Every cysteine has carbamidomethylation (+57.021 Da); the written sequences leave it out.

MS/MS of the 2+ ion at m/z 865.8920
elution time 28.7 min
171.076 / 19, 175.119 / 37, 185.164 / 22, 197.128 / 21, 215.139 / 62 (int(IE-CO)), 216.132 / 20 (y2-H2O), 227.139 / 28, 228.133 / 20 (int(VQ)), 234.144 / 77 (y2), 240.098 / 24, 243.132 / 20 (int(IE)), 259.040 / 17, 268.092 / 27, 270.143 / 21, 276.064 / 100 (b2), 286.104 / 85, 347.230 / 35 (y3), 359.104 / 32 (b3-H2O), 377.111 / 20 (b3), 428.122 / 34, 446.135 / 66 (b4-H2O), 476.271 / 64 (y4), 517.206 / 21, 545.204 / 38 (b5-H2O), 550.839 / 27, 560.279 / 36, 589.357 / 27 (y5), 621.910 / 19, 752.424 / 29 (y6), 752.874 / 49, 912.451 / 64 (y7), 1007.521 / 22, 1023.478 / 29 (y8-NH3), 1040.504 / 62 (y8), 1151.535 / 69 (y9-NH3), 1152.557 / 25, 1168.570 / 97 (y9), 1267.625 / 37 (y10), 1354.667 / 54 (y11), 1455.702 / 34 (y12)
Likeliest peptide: DCTSVQQCYIELSK (prob. 99%)
Mods: only the fixed ones | Calculated mass: 1729.7651 Da | Precursor error: +2.5 ppm | Share of listed intensity explained: 67% | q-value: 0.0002 | Stretches of unproven order: D1-C2, S13-K14

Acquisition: The sample comes from Nicotiana benthamiana. The sample: material: leaf; treatment: biotin labelling; time: 2 h; extract: streptavidin enrichment of biotinylated proteins. Protease used: trypsin. The mass spectrometer used was Q Exactive, with HCD as the fragmentation method.